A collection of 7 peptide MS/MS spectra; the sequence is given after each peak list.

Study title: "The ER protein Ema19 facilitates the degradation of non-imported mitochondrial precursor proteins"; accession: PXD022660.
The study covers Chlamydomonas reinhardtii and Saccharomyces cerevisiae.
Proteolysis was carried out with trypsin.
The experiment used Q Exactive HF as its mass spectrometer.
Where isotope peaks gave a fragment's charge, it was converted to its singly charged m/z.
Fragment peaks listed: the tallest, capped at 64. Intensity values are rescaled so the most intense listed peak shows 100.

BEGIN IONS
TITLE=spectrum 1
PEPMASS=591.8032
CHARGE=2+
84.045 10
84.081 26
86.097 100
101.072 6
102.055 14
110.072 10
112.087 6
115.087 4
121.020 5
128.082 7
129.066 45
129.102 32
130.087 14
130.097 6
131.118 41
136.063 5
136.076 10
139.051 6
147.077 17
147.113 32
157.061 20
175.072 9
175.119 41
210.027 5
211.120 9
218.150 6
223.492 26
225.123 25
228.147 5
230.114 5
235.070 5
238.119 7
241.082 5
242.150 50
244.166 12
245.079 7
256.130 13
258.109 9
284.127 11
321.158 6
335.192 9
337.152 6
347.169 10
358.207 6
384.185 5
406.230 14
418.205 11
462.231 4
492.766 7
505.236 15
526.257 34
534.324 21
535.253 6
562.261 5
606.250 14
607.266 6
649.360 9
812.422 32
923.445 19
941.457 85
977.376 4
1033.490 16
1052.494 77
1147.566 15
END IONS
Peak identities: immonium E-H2O at 84.045 | immonium K-NH3 at 84.081 | immonium L/I at 86.097 | immonium Q at 101.072 | immonium E at 102.055 | y_1-H2O at 129.102 | y_1-NH3 at 130.087 | immonium Y at 136.076 | y_1 at 147.113 | b_2-NH3 at 225.123 | int QE-CO at 230.114 | b_2 at 242.150 | int QE at 258.109 | y_3 at 335.192 | y_4 at 406.230 | y_8-H2O^2+ at 462.231 | y_9-H2O^2+ at 526.257 | y_5 at 534.324 | y_7 at 812.422 | y_8-H2O at 923.445 | y_8 at 941.457 | y_9-NH3 at 1052.494
Call: IQEYDKASTK
Estimated probability: 99%
PTMs: none
Explained intensity: 57%
Bonds covered: 6 of 9
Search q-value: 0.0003
Residues the ladder does not order: I1-Q2, Y4-D5, S8-T9

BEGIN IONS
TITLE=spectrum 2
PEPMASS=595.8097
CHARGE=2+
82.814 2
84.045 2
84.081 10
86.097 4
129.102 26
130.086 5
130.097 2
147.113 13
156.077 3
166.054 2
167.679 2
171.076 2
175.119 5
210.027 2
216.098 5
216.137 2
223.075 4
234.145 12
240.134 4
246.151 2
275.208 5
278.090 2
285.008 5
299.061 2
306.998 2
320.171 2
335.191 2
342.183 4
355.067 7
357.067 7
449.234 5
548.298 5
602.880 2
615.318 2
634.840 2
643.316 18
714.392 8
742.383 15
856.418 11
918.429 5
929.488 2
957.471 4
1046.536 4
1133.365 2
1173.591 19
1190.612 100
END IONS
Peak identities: immonium E-H2O at 84.045 | immonium K-NH3 at 84.081 | y_1-H2O at 129.102 | y_1-NH3 at 130.086 | y_1 at 147.113 | y_2-H2O at 216.137 | y_2 at 234.145 | y_3 at 335.191 | y_4 at 449.234 | y_5 at 548.298 | a_6 at 615.318 | b_6 at 643.316 | a_7 at 714.392 | b_7 at 742.383 | b_8 at 856.418 | b_9 at 957.471 | prec at 1190.612
Call: RNESGVVNTSK
Estimated probability: 99%
PTMs: none
Explained intensity: 68%
Bonds covered: 5 of 10
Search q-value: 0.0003
From protein: Protein transport protein SEC24 (SEC24, P40482)
Taxon: Saccharomyces cerevisiae
Residues the ladder does not order: R1-V6

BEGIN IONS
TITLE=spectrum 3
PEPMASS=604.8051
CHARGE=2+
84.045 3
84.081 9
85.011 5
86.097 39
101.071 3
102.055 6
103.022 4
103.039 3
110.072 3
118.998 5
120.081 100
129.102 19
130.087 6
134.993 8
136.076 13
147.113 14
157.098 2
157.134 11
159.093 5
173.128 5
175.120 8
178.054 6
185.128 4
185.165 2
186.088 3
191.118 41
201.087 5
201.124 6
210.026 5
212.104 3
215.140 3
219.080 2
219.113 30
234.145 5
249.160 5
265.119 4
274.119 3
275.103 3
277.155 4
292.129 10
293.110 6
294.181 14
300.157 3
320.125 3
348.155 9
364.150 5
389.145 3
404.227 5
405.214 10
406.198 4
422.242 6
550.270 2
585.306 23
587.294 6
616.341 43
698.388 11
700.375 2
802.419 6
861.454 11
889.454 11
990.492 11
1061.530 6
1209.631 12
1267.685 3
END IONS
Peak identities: immonium E-H2O at 84.045 | immonium K-NH3 at 84.081 | immonium L/I at 86.097 | immonium Q at 101.071 | immonium E at 102.055 | immonium F at 120.081 | y_1-H2O at 129.102 | y_1-NH3 at 130.087 | immonium Y at 136.076 | y_1 at 147.113 | a_2 at 191.118 | int AE at 201.087 | b_2 at 219.113 | y_2-NH3 at 277.155 | int YQ at 292.129 | y_2 at 294.181 | b_3 at 348.155 | int AEY at 364.150 | y_3-H2O at 404.227 | y_3-NH3 at 405.214 | int EYI at 406.198 | y_3 at 422.242 | y_4 at 585.306 | y_5 at 698.388 | y_6 at 861.454 | y_7 at 990.492 | y_8 at 1061.530
Call: FAEYIYQFK
Estimated probability: 99%
PTMs: none
Explained intensity: 66%
Bonds covered: 8 of 8
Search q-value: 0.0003
From protein: S-methyl-5'-thioadenosine phosphorylase (MEU1, Q07938)
Taxon: Saccharomyces cerevisiae
Residues the ladder does not order: none

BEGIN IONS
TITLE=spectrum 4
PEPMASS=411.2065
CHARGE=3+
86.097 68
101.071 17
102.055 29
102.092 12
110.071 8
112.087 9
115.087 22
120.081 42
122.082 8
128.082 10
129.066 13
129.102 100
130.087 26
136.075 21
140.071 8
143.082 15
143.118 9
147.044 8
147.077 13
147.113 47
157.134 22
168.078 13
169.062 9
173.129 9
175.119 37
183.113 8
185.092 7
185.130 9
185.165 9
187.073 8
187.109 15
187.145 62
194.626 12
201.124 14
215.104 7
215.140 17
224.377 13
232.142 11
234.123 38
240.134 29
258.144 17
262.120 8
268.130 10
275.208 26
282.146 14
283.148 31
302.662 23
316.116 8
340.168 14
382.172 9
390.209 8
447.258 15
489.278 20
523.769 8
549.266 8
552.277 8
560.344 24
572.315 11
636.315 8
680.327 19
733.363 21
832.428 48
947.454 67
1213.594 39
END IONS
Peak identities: a_1 at 101.071 | immonium E at 102.055 | immonium R-NH3 at 112.087 | b_2-H2O at 168.078 | b_2-NH3 at 169.062 | y_1 at 175.119 | y_3^2+ at 194.626 | b_3-NH3 at 268.130 | y_5^2+ at 302.662 | b_4-H2O at 382.172 | y_9^2+ at 523.769 | y_10^2+ at 552.277 | y_6 at 733.363 | y_7 at 832.428 | y_8 at 947.454
Call: QGVDVESEGRR
Estimated probability: 99%
PTMs: none
Explained intensity: 25%
Bonds covered: 8 of 10
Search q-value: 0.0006
From protein: Phospholipid-transporting ATPase DNF2 (DNF2, Q12675)
Taxon: Saccharomyces cerevisiae
Residues the ladder does not order: S7-E8, G9-R10

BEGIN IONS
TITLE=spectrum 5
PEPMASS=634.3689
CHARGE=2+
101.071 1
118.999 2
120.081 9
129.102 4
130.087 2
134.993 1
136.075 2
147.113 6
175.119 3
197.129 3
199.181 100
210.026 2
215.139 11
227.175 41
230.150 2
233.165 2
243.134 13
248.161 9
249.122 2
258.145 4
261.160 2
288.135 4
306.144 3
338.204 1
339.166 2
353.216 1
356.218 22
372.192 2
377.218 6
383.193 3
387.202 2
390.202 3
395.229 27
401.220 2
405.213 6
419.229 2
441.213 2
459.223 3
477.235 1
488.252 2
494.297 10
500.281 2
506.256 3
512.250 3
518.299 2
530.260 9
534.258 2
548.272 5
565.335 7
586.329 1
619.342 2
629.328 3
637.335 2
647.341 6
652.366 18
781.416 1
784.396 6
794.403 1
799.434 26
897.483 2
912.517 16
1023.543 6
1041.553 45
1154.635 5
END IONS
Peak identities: immonium F at 120.081 | y_1-H2O at 129.102 | y_1-NH3 at 130.087 | y_1 at 147.113 | a_2 at 199.181 | int IE-CO at 215.139 | b_2 at 227.175 | y_2-H2O at 230.150 | int IF-CO at 233.165 | int IE at 243.134 | y_2 at 248.161 | int FT at 249.122 | int SAV at 258.145 | int IF at 261.160 | int FSA-H2O at 288.135 | int FSA at 306.144 | b_3-H2O at 338.204 | b_3 at 356.218 | int EIF-H2O at 372.192 | y_3-H2O at 377.218 | int EIF at 390.202 | y_3 at 395.229 | int FSAV at 405.213 | int IFSA at 419.229 | int EIFS at 477.235 | y_4 at 494.297 | y_5 at 565.335 | y_6 at 652.366 | y_7 at 799.434 | y_8 at 912.517 | y_9-H2O at 1023.543 | y_9 at 1041.553 | y_10 at 1154.635
Call: IIEIFSAVFTK
Estimated probability: 99%
PTMs: none
Explained intensity: 84%
Bonds covered: 10 of 10
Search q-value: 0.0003
From protein: Importin subunit beta-4 (KAP123, P40069)
Taxon: Saccharomyces cerevisiae
Residues the ladder does not order: none

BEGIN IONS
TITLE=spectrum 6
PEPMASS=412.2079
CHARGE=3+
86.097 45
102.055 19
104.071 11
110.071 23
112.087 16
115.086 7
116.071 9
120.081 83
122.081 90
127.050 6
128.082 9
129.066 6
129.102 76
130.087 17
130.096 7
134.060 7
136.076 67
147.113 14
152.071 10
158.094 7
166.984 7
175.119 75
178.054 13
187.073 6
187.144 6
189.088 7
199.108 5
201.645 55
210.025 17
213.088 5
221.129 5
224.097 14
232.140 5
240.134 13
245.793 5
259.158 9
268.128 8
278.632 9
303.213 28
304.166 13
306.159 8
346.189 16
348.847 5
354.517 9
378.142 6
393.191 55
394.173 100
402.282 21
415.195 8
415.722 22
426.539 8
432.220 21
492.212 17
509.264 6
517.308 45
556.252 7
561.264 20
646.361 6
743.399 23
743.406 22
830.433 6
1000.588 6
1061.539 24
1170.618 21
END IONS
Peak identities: immonium E at 102.055 | immonium R-NH3 at 112.087 | y_1-NH3 at 158.094 | y_1 at 175.119 | y_3^2+ at 201.645 | b_2-CH4SO at 213.088 | y_4^2+ at 259.158 | y_2 at 303.213 | y_3 at 402.282 | y_7^2+ at 415.722 | b_4 at 492.212 | y_4 at 517.308 | y_6 at 743.406 | y_7 at 830.433
Call: M[+15.9949]EKSPEDVKR
Estimated probability: 99%
PTMs: oxidation on M1
Explained intensity: 26%
Bonds covered: 6 of 9
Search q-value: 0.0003
From protein: Translation initiation factor RLI1 (RLI1, Q03195)
Taxon: Saccharomyces cerevisiae
Residues the ladder does not order: M1-K3, P5-E6

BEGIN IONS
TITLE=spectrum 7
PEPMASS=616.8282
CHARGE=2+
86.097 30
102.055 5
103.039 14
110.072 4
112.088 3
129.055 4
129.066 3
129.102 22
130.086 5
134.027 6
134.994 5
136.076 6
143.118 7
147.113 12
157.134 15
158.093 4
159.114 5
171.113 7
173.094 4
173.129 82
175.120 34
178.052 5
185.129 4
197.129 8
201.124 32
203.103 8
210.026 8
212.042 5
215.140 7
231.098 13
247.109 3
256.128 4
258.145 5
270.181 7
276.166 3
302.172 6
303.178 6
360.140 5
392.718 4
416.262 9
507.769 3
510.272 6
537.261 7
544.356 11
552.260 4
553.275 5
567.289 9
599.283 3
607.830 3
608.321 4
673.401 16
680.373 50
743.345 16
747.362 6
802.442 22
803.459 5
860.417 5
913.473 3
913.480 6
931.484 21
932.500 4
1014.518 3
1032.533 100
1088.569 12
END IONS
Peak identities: immonium L/I at 86.097 | immonium E at 102.055 | immonium R-NH3 at 112.088 | y_1-NH3 at 158.093 | a_2 at 173.129 | y_1 at 175.120 | int IT-H2O at 197.129 | b_2 at 201.124 | int TE-CO at 203.103 | int IT at 215.140 | int TE at 231.098 | int EK at 258.145 | b_3 at 302.172 | y_2 at 303.178 | int TEE at 360.140 | y_6-H2O^2+ at 392.718 | y_3 at 416.262 | y_8-H2O^2+ at 507.769 | y_4 at 544.356 | prec-NH3^2+ at 608.321 | y_5 at 673.401 | y_6 at 802.442 | y_7-H2O at 913.473 | y_7 at 931.484 | y_8-H2O at 1014.518 | y_8 at 1032.533
Call: SITEEEKLQR
Estimated probability: 99%
PTMs: none
Explained intensity: 60%
Bonds covered: 8 of 9
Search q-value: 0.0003
From protein: Ribosomal RNA-processing protein 14 (RRP14, P36080)
Taxon: Saccharomyces cerevisiae
Residues the ladder does not order: S1-I2